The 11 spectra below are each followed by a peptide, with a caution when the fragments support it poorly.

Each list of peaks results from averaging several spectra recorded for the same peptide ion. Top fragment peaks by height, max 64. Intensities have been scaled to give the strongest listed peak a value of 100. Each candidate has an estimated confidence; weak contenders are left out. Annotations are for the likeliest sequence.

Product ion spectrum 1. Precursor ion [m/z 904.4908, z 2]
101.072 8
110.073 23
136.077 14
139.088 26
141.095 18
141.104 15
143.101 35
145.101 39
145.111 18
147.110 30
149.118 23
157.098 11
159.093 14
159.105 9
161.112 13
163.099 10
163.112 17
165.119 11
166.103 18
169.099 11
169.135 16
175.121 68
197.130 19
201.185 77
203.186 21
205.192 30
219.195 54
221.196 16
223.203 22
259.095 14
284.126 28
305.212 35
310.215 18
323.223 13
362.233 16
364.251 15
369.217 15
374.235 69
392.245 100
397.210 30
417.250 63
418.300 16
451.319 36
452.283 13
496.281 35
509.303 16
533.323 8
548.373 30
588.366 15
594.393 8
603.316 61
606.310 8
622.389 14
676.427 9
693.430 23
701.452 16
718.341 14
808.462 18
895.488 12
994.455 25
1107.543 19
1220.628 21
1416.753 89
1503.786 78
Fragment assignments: 175.121 [y1 +R]; 417.250 [y3 +IE]; 603.316 [y5 +AD]; 718.341 [y6 +D]; 994.455 [y8 +FE]; 1107.543 [y9 +I]; 1220.628 [y10 +L]; 1416.753 [y12 +PV]; 392.245 [b1 +[iTRAQ8plex]-S]; 588.366 [b3 +PV]; 701.452 [b4 +L]; 364.251 [a1]; 895.488 [precursor-H2O^2]; 310.215 [internal PVL]; 305.212 [intact tag]
Peptide: [iTRAQ8plex]-SPVLIFEDADIER
Confidence in the match: 0.99
Bond coverage: 8 of 12

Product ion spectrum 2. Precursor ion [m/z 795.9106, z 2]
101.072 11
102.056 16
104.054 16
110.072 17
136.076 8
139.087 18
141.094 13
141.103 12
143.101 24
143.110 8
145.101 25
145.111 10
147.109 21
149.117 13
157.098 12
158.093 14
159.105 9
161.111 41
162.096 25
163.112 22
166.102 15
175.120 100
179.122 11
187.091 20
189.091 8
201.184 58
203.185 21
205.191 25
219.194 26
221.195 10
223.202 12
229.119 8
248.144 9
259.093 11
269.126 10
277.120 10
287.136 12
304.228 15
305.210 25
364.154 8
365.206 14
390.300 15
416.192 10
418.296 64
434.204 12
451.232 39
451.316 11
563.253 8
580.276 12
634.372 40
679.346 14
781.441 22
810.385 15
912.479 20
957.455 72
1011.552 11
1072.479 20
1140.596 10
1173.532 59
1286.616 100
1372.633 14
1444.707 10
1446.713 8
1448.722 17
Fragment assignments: 175.120 [y1 +R]; 451.232 [y3 +FE]; 580.276 [y4 +E]; 679.346 [y5 +V]; 810.385 [y6 +M]; 957.455 [y7 +F]; 1072.479 [y8 +D]; 1173.532 [y9 +T]; 418.296 [b1 +[iTRAQ8plex]-L]; 634.372 [b3 +TD]; 781.441 [b4 +F]; 912.479 [b5 +M]; 1011.552 [b6 +V]; 1140.596 [b7 +E]; 158.093 [y1-NH3]; 287.136 [y2-NH3]; 434.204 [y3-NH3]; 563.253 [y4-NH3]; 390.300 [a1]; 229.119 [internal VE]; 277.120 [internal EF]; 364.154 [internal TDF]; 102.056 [immonium E]; 104.054 [immonium M]; 305.210 [intact tag]
Peptide: [iTRAQ8plex]-LTDFMVEFER
Confidence in the match: 0.99
Bond coverage: 8 of 9; Source protein: Phosphoserine aminotransferase (serC, P23721); Taxon: Escherichia coli

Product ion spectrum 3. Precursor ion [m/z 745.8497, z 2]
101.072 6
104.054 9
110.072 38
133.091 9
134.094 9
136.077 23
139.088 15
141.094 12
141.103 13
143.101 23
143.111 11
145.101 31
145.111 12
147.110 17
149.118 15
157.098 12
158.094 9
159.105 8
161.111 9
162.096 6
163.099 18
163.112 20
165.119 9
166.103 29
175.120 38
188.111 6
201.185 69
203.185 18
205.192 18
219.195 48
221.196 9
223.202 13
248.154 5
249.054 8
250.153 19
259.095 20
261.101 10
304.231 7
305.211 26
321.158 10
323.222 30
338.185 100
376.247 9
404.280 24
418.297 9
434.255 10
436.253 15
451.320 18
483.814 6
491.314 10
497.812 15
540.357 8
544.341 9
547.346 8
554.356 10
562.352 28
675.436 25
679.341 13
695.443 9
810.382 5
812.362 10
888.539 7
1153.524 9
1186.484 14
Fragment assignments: 175.120 [y1 +R]; 338.185 [y2 +Y]; 812.362 [y6]; 436.253 [b1 +[iTRAQ8plex]-M]; 679.341 [b3 +QD]; 810.382 [b4 +M]; 1153.524 [b7 +VED]; 158.094 [y1-NH3]; 321.158 [y2-NH3]; 101.072 [immonium Q]; 104.054 [immonium M]; 136.077 [immonium Y]; 305.211 [intact tag]
Peptide: [iTRAQ8plex]-MQDMVEDYR
Confidence in the match: 0.99
Bond coverage: 5 of 8

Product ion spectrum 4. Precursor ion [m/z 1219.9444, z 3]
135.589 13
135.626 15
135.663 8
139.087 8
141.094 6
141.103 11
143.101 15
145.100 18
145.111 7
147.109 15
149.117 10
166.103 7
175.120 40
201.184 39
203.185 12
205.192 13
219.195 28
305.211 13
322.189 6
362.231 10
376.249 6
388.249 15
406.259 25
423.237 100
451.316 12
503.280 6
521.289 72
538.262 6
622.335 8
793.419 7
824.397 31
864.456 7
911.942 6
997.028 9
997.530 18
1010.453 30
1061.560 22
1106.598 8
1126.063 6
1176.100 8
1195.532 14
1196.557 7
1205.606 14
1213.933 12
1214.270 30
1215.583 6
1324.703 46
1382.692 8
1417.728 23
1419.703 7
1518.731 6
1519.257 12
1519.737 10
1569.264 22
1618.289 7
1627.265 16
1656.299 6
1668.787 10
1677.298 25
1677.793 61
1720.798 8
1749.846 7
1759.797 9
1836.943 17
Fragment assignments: 175.120 [y1 +R]; 322.189 [y2 +F]; 423.237 [y3 +T]; 538.262 [y4 +D]; 793.419 [y7 +AAL]; 864.456 [y8 +A]; 1836.943 [y17]; 997.028 [y18^2 +R]; 1061.560 [y19^2 +E]; 1126.063 [y20^2 +E]; 1324.703 [y24^2]; 1417.728 [y26^2 +AD]; 1518.731 [y28^2 +SD]; 1569.264 [y29^2 +T]; 406.259 [b1 +[iTRAQ8plex]-T]; 521.289 [b2 +D]; 622.335 [b3 +T]; 824.397 [b5 +SD]; 1010.453 [b7 +AD]; 1195.532 [b9 +GQ]; 1618.289 [b28^2]; 1668.787 [b29^2 +T]; 503.280 [b2-H2O]; 1519.737 [b12-NH3]; 1213.933 [precursor-H2O^3]; 1214.270 [precursor-NH3^3]; 305.211 [intact tag]; 997.530 [y18^2 M+1]; 1519.257 [y28^2 M+1]
Peptide: [iTRAQ8plex]-TDTSDADGQIVEERPVTFSAEQLAAALDTFR
Confidence in the match: 0.99
Bond coverage: 16 of 30; Source protein: tRNA pseudouridine synthase B (truB, P60340); Taxon: Escherichia coli

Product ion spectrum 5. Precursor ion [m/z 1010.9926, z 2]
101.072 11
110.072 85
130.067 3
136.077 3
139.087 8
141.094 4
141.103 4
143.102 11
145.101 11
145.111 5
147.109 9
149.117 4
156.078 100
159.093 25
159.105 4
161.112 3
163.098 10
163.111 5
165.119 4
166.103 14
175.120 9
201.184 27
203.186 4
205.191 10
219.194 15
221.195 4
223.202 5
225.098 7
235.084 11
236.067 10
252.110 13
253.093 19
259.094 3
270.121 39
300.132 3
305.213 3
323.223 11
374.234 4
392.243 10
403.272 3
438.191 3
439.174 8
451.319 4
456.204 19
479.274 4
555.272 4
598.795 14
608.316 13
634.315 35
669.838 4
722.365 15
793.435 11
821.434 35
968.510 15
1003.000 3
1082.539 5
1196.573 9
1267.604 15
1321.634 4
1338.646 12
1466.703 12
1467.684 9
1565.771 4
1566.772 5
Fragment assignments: 156.078 [y1 +H]; 270.121 [y2 +N]; 456.204 [y3 +W]; 555.272 [y4 +V]; 392.243 [b1 +[iTRAQ8plex]-S]; 479.274 [b2 +S]; 608.316 [b3 +E]; 722.365 [b5 +GG]; 821.434 [b6 +V]; 968.510 [b7 +F]; 1082.539 [b8 +N]; 1196.573 [b9 +N]; 1267.604 [b10 +A]; 1338.646 [b11 +A]; 1466.703 [b12 +Q]; 1565.771 [b13 +V]; 252.110 [y2-H2O]; 253.093 [y2-NH3]; 438.191 [y3-H2O]; 439.174 [y3-NH3]; 1321.634 [b11-NH3]; 793.435 [a6]; 300.132 [internal NNA]; 101.072 [immonium Q]; 110.072 [immonium H]; 159.093 [immonium W]; 305.213 [intact tag]; 1467.684 [b12 M+1]; 1566.772 [b13 M+1]
Peptide: [iTRAQ8plex]-SSEGGVFNNAAQVWNH
Confidence in the match: 0.99
Bond coverage: 14 of 15; Source protein: Superoxide dismutase [Fe] (sodB, P0AGD3); Taxon: Escherichia coli

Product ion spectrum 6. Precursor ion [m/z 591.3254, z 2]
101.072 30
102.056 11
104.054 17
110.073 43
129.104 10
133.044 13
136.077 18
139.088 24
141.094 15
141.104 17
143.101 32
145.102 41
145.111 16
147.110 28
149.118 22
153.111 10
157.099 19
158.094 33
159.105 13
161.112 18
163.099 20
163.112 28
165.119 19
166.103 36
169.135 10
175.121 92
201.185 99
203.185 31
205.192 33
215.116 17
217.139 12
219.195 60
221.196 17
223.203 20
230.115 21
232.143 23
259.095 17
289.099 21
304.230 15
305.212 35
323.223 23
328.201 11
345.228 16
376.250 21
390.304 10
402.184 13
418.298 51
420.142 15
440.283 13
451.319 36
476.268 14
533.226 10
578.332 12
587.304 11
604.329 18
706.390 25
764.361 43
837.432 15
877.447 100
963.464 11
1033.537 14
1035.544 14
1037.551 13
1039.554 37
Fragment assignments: 175.121 [y1 +R]; 232.143 [y2 +G]; 345.228 [y3 +I]; 476.268 [y4 +M]; 604.329 [y5 +Q]; 764.361 [y6 +C[Carbamidomethyl]]; 418.298 [b1 +[iTRAQ8plex]-L]; 578.332 [b2 +C[Carbamidomethyl]]; 706.390 [b3 +Q]; 837.432 [b4 +M]; 158.094 [y1-NH3]; 215.116 [y2-NH3]; 328.201 [y3-NH3]; 587.304 [y5-NH3]; 390.304 [a1]; 420.142 [internal C[Carbamidomethyl]QM]; 533.226 [internal C[Carbamidomethyl]QMI]; 101.072 [immonium Q]; 104.054 [immonium M]; 133.044 [immonium C(cam)]; 305.212 [intact tag]
Peptide: [iTRAQ8plex]-LC[Carbamidomethyl]QMIGR
Confidence in the match: 0.99
Bond coverage: 6 of 6; Source protein: Uronate isomerase (uxaC, P0A8G3); Taxon: Escherichia coli

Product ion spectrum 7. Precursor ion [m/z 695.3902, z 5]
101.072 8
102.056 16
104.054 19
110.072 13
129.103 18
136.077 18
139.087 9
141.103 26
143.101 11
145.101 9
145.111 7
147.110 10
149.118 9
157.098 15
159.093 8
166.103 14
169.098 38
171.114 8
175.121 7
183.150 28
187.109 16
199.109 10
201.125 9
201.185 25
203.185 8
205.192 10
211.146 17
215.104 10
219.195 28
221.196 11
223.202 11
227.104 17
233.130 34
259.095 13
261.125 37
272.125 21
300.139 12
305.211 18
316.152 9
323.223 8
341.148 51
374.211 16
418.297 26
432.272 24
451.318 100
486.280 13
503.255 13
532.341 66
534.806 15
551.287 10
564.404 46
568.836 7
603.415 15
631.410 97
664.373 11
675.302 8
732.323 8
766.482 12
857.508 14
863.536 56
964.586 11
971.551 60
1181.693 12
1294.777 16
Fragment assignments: 451.318 [y1 +K[iTRAQ8plex]]; 564.404 [y2 +L]; 766.482 [y4 +AM]; 863.536 [y5 +P]; 432.272 [y5^2]; 964.586 [y6 +T]; 418.297 [b1 +[iTRAQ8plex]-L]; 532.341 [b2 +N]; 631.410 [b3 +V]; 857.508 [b5 +PE]; 971.551 [b6 +N]; 1181.693 [b8 +PI]; 1294.777 [b9 +I]; 603.415 [a3]; 129.103 [internal GV-CO]; 141.103 [internal PA-CO]; 157.098 [internal GV]; 169.098 [internal PA]; 171.114 [internal GI]; 183.150 [internal PI-CO]; 187.109 [internal VD-CO]; 199.109 [internal TP]; 201.125 [internal VT]; 211.146 [internal PI]; 215.104 [internal VD]; 227.104 [internal PE]; 233.130 [internal PY-CO]; 261.125 [internal PY]; 272.125 [internal GVD]; 300.139 [internal PAM]; 316.152 [internal DVT]; 341.148 [internal PEN]; 374.211 [internal IPY]; 503.255 [internal PYIE]; 551.287 [internal PENPI]; 664.373 [internal PENPII]; 675.302 [internal PYIEGD]; 102.056 [immonium E]; 104.054 [immonium M]; 136.077 [immonium Y]; 305.211 [intact tag]
Peptide: [iTRAQ8plex]-LNVPENPIIPYIEGDGIGVDVTPAMLK[iTRAQ8plex]
Confidence in the match: 0.90
Bond coverage: 12 of 26; Source protein: Isocitrate dehydrogenase [NADP] (icd, P08200); Taxon: Escherichia coli

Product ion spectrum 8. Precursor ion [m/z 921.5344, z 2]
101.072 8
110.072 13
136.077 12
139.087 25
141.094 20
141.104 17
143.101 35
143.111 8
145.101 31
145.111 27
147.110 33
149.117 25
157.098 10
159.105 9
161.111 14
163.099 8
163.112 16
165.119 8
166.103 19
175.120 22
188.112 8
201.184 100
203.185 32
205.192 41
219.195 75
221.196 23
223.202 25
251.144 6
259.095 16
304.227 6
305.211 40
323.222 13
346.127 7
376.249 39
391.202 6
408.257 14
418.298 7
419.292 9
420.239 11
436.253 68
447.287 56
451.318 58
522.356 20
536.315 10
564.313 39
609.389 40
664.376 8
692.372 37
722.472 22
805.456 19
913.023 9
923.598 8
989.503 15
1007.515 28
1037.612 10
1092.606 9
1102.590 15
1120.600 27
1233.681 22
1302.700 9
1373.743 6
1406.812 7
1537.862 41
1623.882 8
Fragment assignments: 451.318 [y1 +K[iTRAQ8plex]]; 522.356 [y2 +A]; 609.389 [y3 +S]; 722.472 [y4 +I]; 1037.612 [y7 +DSI]; 1406.812 [y10 +QQL]; 436.253 [b1 +[iTRAQ8plex]-M]; 564.313 [b2 +Q]; 692.372 [b3 +Q]; 805.456 [b4 +L]; 1007.515 [b6 +DS]; 1120.600 [b7 +I]; 1233.681 [b8 +I]; 989.503 [b6-H2O]; 1102.590 [b7-H2O]; 1302.700 [b9-H2O]; 1373.743 [b10-H2O]; 408.257 [a1]; 536.315 [a2]; 664.376 [a3]; 1092.606 [a7]; 913.023 [precursor-NH3^2]; 101.072 [immonium Q]; 305.211 [intact tag]
Peptide: [iTRAQ8plex]-MQQLDSIISAK[iTRAQ8plex]
Confidence in the match: 0.99
Bond coverage: 9 of 10; Source protein: Inner membrane lipoprotein DcrB (dcrB, P0AEE1); Taxon: Escherichia coli

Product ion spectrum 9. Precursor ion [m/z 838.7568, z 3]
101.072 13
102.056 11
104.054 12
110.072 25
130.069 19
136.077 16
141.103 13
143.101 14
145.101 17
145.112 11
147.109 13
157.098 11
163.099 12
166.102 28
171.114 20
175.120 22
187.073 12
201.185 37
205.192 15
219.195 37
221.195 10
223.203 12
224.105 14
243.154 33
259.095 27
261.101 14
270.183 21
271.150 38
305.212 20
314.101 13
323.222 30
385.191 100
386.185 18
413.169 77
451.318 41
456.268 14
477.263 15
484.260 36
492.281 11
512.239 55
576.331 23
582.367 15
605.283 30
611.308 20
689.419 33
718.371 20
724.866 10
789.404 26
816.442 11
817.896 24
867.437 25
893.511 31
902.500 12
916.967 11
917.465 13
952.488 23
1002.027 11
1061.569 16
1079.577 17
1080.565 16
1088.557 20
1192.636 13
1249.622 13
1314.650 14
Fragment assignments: 175.120 [y1 +R]; 816.442 [b5]; 101.072 [immonium Q]; 102.056 [immonium E]; 104.054 [immonium M]; 110.072 [immonium H]; 305.212 [intact tag]
Peptide: [iTRAQ8plex]-Q[Gln->pyro-Glu]SDVVVAVVGEAQGMAHEASSR
Confidence in the match: 0.60

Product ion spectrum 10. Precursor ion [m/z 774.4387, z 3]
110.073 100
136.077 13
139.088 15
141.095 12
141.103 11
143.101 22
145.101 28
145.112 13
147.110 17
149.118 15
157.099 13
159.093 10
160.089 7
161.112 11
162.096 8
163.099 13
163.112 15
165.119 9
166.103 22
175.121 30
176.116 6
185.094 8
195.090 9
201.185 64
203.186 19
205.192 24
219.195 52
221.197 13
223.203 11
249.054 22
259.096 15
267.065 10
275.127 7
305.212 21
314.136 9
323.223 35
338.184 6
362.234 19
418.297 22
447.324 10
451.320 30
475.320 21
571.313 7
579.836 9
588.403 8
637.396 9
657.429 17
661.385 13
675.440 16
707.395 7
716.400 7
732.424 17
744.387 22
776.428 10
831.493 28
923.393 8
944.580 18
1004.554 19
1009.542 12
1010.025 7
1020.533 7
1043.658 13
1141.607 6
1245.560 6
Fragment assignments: 451.320 [y1 +K[iTRAQ8plex]]; 637.396 [y2 +W]; 1004.554 [y5 +GYF]; 1141.607 [y6 +H]; 571.313 [y6^2]; 418.297 [b1 +[iTRAQ8plex]-L]; 475.320 [b2 +G]; 661.385 [b4 +AD]; 732.424 [b5 +A]; 831.493 [b6 +V]; 944.580 [b7 +I]; 1043.658 [b8 +V]; 447.324 [a2]; 110.073 [immonium H]; 136.077 [immonium Y]; 159.093 [immonium W]; 305.212 [intact tag]
Peptide: [iTRAQ8plex]-LGADAVIVHHGYFWK[iTRAQ8plex]
Confidence in the match: 0.99
Bond coverage: 11 of 14; Source protein: GTP cyclohydrolase 1 type 2 homolog (ybgI, P0AFP6); Taxon: Escherichia coli

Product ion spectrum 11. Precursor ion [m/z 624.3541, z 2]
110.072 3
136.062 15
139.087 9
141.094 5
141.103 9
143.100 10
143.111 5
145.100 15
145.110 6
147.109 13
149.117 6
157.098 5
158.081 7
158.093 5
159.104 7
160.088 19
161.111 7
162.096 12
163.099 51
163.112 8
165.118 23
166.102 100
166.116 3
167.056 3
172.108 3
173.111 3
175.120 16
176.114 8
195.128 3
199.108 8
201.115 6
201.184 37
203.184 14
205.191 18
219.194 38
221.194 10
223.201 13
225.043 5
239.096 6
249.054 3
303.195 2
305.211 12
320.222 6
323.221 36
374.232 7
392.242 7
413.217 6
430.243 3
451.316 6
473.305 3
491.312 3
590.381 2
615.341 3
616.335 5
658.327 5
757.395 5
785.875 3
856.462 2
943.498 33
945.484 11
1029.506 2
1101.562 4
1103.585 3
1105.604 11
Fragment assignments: 175.120 [y1 +R]; 430.243 [y4 +PTG]; 658.327 [y6 +NN]; 757.395 [y7 +V]; 856.462 [y8 +V]; 392.242 [b1 +[iTRAQ8plex]-S]; 491.312 [b2 +V]; 590.381 [b3 +V]; 158.093 [y1-NH3]; 413.217 [y4-NH3]; 473.305 [b2-H2O]; 305.211 [intact tag]
Peptide: [iTRAQ8plex]-SVVNNPTGR
Confidence in the match: 0.90
Bond coverage: 5 of 8; Source protein: Stationary-phase-induced ribosome-associated protein (sra, P68191); Taxon: Escherichia coli

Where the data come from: The sample derives from Escherichia coli. MS/MS fragmentation: HCD.